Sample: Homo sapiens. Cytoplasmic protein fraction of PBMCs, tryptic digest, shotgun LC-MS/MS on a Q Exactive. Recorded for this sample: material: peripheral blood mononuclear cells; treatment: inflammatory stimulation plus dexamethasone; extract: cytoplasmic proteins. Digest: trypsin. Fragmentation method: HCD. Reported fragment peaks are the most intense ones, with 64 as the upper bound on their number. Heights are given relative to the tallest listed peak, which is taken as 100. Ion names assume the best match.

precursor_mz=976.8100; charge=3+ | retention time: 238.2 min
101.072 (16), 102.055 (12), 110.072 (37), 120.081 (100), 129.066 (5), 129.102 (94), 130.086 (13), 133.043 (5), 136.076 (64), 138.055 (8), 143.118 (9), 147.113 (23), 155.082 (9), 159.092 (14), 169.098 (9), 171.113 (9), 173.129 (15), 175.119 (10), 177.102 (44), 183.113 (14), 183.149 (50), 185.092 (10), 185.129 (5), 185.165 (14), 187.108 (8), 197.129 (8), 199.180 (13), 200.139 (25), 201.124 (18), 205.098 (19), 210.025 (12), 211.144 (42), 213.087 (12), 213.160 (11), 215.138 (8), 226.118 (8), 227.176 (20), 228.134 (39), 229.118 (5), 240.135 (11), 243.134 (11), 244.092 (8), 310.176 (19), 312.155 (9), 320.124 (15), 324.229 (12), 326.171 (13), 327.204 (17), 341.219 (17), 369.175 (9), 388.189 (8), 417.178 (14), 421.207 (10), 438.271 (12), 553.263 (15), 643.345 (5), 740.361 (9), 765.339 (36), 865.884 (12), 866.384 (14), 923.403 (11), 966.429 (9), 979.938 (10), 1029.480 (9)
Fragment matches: 147.113 [y1]; 310.176 [y2]; 553.263 [y4]; 765.339 [y6]; 865.884 [y14(2+)]; 923.403 [y15(2+)]; 979.938 [y16(2+)]; 1029.480 [y17(2+)]; 205.098 [b2]; 320.124 [b3]; 417.178 [b4]; 643.345 [b6]; 129.102 [y1-18]; 130.086 [y1-17]; 421.207 [y3-17]; 740.361 [b7-17]; 177.102 [a2]; 324.229 [int(PLL)]; 326.171 [int(DPL)]; 327.204 [int(NLV)]; 341.219 [int(LLN)]; 438.271 [int(PLLN)]; 101.072 [immonium Q]; 102.055 [immonium E]; 120.081 [immonium F]; 136.076 [immonium Y]; 866.384 [y14(2+) iso1]
Best match: GFDPLLNLVLDGTIEYMRDPDDQYK via the M+1 peak, 0.90
Molecular formula: C131H199N31O43S; Theoretical neutral mass: 2926.4059 Da; Bond coverage: 12 of 24; Protein: U6 snRNA-associated Sm-like protein LSm7 (LSM7, Q9UK45); Location: 39-63; Species: Homo sapiens; Neutral mass: 2927.408 Da (M+1 peak)